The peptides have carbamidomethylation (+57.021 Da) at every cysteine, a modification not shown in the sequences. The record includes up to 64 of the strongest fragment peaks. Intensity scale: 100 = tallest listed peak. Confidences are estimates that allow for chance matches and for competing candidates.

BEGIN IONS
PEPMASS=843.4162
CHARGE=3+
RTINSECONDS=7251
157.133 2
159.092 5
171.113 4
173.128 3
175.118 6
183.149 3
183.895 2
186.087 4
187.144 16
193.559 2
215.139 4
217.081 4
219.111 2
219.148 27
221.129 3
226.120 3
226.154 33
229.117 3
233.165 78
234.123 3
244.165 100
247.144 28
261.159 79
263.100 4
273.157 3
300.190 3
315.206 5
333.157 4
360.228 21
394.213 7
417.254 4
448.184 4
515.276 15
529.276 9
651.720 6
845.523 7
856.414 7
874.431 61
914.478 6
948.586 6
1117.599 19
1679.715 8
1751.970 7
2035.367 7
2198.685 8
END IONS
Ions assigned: {"244.165": "y2 +PK", "261.159": "b2 +FL", "360.228": "b3 +V", "226.154": "y2-18", "874.431": "y8-18", "233.165": "a2", "171.113": "internal VA", "186.087": "internal AN", "219.148": "internal VF-28", "247.144": "internal VF", "263.100": "internal FD", "333.157": "internal ANF", "448.184": "internal ANFD"}
Peptide: FLVFVANFDENDPKTFEGVDPK
ID confidence: 0.60
Neutral mass: 2527.227 Da

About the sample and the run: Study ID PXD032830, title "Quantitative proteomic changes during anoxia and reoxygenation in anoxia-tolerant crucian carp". The sample: organism: Carassius carassius. The peptides result from digestion with trypsin. Acquisition was done on Q Exactive.